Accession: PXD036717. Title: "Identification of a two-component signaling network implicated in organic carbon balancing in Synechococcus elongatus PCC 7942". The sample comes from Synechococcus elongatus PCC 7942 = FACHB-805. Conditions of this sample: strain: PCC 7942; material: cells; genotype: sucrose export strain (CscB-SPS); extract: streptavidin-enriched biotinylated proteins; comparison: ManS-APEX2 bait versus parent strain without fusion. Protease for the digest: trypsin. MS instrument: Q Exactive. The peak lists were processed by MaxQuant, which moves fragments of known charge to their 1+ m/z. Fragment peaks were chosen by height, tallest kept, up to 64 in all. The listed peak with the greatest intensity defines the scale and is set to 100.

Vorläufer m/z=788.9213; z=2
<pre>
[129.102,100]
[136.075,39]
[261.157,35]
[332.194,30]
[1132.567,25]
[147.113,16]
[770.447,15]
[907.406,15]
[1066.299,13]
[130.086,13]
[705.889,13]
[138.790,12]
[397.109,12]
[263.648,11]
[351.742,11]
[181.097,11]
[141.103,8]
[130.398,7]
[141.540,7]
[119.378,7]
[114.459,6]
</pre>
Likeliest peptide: KGGGGYEGAEILIANK
Confidence in the match: good, 90%
PTMs: none | Matched intensity: 64% | Protein's organism: Synechococcus elongatus
Explained peaks:
* 129.102 = y(1)-H2O
* 130.086 = y(1)-NH3
* 136.075 = Imm-Y
* 147.113 = y(1)
* 261.157 = y(2)
* 332.194 = y(3)
* 1132.567 = b(12)